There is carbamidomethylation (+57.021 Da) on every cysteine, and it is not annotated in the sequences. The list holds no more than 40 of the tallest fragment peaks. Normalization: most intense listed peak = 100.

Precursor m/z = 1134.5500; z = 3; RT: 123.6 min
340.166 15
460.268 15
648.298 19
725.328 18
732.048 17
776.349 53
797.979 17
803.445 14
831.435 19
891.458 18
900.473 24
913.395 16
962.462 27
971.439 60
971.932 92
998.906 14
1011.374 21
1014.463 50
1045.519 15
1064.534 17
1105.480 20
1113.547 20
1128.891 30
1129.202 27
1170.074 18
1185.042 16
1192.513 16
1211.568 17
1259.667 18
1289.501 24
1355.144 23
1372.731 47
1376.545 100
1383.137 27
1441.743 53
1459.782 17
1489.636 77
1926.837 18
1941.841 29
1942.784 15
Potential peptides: {"VSIHSLGHMTPVLSPQNLLSCDTHQQQGCR with an M+1 precursor": "70%", "VSIHSLGHMTPVLSPQN(+0.98)LLSCDTHQQQGCR": "10%", "VSIHSLGHMTPVLSPQ(+0.98)NLLSCDTHQQQGCR": "5%"}
Source protein: Tubulointerstitial nephritis antigen-like (TINAGL1, Q9GZM7) | Position in protein: 242-271 | Organism: Homo sapiens
Peak identities, assuming the first: 648.298: y5, 776.349: y6, 913.395: y7, 1014.463: y8, 1289.501: y10, 1376.545: y11, 1489.636: y12, 1941.841: y16, 971.439: y16++, 831.435: b8, 1259.667: b12, 1372.731: b13, 1459.782: b14, 1211.568: y21-NH3++, 1045.519: b10-H2O, 1441.743: b14-H2O, 891.458: b17-NH3++

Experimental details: This one is from Homo sapiens. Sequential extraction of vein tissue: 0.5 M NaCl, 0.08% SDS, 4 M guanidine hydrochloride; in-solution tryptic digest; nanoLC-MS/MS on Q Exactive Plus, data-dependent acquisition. The protein sample was treated with trypsin for digestion. Fragmentation | HCD.